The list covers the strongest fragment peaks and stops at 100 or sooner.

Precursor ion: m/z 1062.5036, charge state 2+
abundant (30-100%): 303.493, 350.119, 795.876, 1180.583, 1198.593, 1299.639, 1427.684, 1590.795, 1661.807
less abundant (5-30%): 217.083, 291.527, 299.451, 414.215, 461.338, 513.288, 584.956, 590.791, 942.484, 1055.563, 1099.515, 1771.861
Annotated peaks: b11 (1198.593); b13 (1427.684); b15 (1661.807); y3 (350.119); b14(2+) (795.876); b11-H2O (1180.583); b12 (1299.639); b11-H2O(2+) (590.791); b10 (1099.515); int(SE) (217.083); b4 (513.288); b3 (414.215)
Peptide: HLYVGQENGTVTQYALSED, 99%
PTMs: none
Chemical formula: C92H138N24O34
Calculated monoisotopic mass: 2122.9807 Da
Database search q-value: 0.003
Taxon: Drosophila melanogaster
Neutral mass: 2122.993 Da
Termini: one end was not made by the enzyme
Stretches of unproven order: H1-Y3, G5-T10, S17-D19

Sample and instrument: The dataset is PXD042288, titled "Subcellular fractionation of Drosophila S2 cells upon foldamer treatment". Organism: Drosophila melanogaster. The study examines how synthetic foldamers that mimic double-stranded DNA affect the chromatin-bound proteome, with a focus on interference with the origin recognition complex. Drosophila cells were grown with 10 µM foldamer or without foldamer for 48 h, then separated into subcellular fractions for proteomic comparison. Digestion of the proteins employed trypsin. Acquired on Q Exactive HF with HCD.